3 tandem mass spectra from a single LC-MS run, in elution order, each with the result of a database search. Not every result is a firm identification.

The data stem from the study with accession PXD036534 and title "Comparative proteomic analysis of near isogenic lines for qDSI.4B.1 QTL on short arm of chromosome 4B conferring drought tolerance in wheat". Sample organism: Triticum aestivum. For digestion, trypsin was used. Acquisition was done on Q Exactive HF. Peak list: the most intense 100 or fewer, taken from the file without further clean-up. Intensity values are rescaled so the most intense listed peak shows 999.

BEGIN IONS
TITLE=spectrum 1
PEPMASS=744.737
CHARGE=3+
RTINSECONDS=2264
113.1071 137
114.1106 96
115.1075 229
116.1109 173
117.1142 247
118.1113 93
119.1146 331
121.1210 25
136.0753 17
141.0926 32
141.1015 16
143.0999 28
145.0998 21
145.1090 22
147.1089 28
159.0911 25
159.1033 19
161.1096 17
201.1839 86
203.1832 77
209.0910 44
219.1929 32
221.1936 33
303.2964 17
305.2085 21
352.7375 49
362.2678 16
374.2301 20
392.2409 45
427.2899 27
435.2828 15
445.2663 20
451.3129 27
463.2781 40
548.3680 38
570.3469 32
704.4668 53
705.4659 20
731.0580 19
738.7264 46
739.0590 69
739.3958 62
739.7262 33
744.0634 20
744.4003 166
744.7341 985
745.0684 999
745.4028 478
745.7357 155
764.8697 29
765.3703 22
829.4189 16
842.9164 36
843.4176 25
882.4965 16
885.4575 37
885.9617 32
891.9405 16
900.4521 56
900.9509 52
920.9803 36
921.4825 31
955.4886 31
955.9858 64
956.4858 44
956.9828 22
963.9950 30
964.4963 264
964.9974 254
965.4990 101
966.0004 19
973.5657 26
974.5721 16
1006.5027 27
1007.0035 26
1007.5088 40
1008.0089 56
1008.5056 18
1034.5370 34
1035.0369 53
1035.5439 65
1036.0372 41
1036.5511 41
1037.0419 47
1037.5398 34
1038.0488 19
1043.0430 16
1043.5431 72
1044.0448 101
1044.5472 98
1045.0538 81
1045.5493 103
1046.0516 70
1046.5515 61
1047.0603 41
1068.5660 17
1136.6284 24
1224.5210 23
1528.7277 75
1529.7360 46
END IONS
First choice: unknown

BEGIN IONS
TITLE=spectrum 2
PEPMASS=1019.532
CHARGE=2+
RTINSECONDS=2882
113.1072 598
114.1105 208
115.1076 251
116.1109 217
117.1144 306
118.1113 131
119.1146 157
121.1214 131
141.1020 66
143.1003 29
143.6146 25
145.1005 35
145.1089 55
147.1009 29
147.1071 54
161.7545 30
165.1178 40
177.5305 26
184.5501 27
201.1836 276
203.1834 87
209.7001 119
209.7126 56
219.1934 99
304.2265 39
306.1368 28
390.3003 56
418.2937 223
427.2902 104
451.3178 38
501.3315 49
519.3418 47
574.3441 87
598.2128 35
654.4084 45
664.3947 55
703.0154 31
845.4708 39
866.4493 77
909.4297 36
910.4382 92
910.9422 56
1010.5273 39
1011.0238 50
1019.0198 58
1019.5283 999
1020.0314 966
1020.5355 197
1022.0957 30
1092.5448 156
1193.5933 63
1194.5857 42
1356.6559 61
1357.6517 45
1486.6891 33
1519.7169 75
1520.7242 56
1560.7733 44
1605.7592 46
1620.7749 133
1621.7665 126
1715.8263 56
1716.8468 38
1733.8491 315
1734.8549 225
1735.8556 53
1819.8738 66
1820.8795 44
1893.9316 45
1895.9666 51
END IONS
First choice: [iTRAQ8plex]-LTYYTPEYETK[iTRAQ8plex] and a sodium ion in place of a proton (+21.982 Da), position not fixed by the fragments [90%]
What each peak is:
reporter: 113.11
reporter: 114.11
reporter: 115.11
reporter: 116.11
reporter: 117.11
reporter: 118.11
reporter: 119.11
reporter: 121.12
a(1)+: 390.30
b(1)+: 418.29
y(1)+: 451.32
b(2)-H2O+: 501.33
b(2)+: 519.34
a(3)+: 654.41
b(3)-H2O+: 664.39
b(4)+: 845.47
y(4)+: 866.45
prec-H2O++: 1010.53
prec-H2O++ isotope: 1011.02
prec++: 1019.53
prec++ isotope: 1020.03
prec++ 2nd isotope: 1020.54
y(6)+: 1092.54
y(7)+: 1193.59
y(8)+: 1356.66
y(8)+ isotope: 1357.65
b(9)+: 1486.69
y(9)+: 1519.72
y(9)+ isotope: 1520.72
y(10)+: 1620.77
y(10)+ isotope: 1621.77

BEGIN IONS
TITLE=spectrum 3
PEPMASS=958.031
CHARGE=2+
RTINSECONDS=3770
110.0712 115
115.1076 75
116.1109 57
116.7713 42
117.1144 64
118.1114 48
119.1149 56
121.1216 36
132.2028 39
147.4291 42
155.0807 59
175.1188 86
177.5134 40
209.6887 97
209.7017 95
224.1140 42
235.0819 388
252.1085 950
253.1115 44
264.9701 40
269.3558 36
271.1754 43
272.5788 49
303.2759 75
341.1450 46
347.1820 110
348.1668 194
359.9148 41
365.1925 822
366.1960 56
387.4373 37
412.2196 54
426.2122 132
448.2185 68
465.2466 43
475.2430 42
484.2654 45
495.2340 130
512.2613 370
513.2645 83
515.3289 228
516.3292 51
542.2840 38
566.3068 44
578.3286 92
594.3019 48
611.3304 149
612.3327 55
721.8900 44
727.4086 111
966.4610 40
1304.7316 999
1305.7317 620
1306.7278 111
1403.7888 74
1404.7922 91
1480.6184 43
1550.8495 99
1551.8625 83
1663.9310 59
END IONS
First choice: NHLFVPGPVNIPDQVIR [90%]
Monoisotopic mass: 1914.0476 Da; Source protein: alanine--glyoxylate transaminase (CFC21_102501, A0A9R1M5L6); Protein positions: 10-26
What each peak is:
imm H: 110.07
reporter: 115.11
reporter: 116.11
reporter: 117.11
reporter: 118.11
reporter: 119.11
reporter: 121.12
internal PG: 155.08
y(1)+: 175.12
a(2)+: 224.11
b(2)-NH3+: 235.08
b(2)+: 252.11
b(2)+ isotope: 253.11
y(2)-NH3+: 271.18
internal PDQ: 341.15
b(3)-H2O+: 347.18
b(3)-NH3+: 348.17
b(3)+: 365.19
b(3)+ isotope: 366.20
internal PGPVN: 465.25
a(4)+: 484.27
b(4)-NH3+: 495.23
b(4)+: 512.26
b(4)+ isotope: 513.26
y(4)+: 515.33
y(4)+ isotope: 516.33
internal PGPVNI: 578.33
b(5)-NH3+: 594.30
b(5)+: 611.33
b(5)+ isotope: 612.33
y(6)+: 727.41
y(12)+: 1304.73
y(12)+ isotope: 1305.73
y(12)+ 2nd isotope: 1306.73
y(13)+: 1403.79
y(13)+ isotope: 1404.79